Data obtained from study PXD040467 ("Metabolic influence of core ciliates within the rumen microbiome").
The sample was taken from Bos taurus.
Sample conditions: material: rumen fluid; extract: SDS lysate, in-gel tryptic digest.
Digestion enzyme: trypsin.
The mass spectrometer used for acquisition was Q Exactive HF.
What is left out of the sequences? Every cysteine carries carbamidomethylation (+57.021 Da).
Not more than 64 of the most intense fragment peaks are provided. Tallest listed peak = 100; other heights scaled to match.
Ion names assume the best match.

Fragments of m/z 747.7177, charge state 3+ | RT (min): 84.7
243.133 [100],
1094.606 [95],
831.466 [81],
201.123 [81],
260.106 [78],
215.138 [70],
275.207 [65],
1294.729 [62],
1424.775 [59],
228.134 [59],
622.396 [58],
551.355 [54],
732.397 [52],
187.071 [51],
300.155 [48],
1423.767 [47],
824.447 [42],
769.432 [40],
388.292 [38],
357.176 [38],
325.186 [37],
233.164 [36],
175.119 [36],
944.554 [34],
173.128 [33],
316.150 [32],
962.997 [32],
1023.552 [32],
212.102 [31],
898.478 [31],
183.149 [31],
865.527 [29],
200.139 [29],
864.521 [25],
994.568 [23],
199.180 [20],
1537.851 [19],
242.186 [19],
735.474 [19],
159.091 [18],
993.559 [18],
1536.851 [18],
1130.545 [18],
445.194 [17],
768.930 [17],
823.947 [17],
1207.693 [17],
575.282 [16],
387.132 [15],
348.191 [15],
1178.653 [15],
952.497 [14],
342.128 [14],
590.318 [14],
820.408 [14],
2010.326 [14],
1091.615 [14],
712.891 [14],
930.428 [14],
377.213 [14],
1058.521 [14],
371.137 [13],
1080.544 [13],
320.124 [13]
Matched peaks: 275.207 is y2 +KK | 388.292 is y3 +L | 551.355 is y4 +Y | 622.396 is y5 +A | 735.474 is y6 +L | 864.521 is y7 +E | 993.559 is y8 +E | 1094.606 is y9 +T | 1207.693 is y10 +L | 1294.729 is y11 +S | 1423.767 is y12 +E | 1536.851 is y13 +I | 768.930 is y13²⁺ | 898.478 is y15²⁺ +MQ | 962.997 is y16²⁺ +E | 316.150 is b3 +SDL | 445.194 is b4 +E | 823.947 is y14-H2O²⁺ | 824.447 is y14-NH3²⁺ | 348.191 is internal LAY | 769.432 is y13²⁺ isotope | 865.527 is y7 isotope | 994.568 is y8 isotope | 1424.775 is y12 isotope | 1537.851 is y13 isotope
Best candidate: SDLEMQIESLTEELAYLKK with an M+1 precursor
Conf.: 75%
Other possibilities: ADLEM(ox)QIESLTEELAYLKK with an M+1 precursor (20%)
The evidence is split between these peptides.